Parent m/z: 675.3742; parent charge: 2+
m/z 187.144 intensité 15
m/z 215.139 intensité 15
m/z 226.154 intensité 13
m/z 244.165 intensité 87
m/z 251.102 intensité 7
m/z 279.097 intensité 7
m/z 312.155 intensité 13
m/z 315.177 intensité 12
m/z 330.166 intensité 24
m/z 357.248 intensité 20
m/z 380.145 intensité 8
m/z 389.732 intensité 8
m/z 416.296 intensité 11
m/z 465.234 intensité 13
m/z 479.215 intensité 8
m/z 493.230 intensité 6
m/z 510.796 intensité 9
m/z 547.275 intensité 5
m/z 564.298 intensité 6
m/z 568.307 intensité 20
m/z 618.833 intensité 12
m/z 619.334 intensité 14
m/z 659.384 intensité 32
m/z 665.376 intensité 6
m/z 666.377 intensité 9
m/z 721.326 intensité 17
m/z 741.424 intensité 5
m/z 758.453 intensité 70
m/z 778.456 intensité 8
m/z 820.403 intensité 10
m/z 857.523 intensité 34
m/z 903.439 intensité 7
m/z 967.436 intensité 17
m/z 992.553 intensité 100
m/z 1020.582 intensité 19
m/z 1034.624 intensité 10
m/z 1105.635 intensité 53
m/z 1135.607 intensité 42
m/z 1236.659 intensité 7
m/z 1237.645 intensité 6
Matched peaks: 187.14 a2, 215.14 b2, 251.10 internal-DY-CO, 279.10 internal-DY, 312.16 b3-H2O, 330.17 b3, 380.15 internal-TDY, 416.30 y3, 465.23 a4, 479.22 internal-TDYV, 493.23 b4, 510.80 y8++, 568.31 y9++, 618.83 y10++, 619.33 y10++ 13C, 659.38 y5, 741.42 y6-NH3, 758.45 y6, 857.52 y7, 1020.58 y8, 1135.61 y9, 1236.66 y10
Interpretation: LTDYVVNELRK [very strong]
Theoretical neutral mass: 1348.7351 Da | Share of listed intensity explained: 50% | Bond coverage: 7 of 10 | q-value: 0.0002 | Protein's organism: Aquifex aeolicus | Measured neutral mass: 1348.734 Da

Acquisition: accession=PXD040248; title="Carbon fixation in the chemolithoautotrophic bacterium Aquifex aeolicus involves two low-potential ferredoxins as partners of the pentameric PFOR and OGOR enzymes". Sample: Aquifex aeolicus. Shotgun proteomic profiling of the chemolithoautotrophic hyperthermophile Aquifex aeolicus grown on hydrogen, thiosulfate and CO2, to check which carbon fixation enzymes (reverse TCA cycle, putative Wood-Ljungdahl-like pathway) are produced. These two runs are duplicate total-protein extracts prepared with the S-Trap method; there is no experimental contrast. Digestion: trypsin. Mass spectrometer Q Exactive, fragmentation HCD.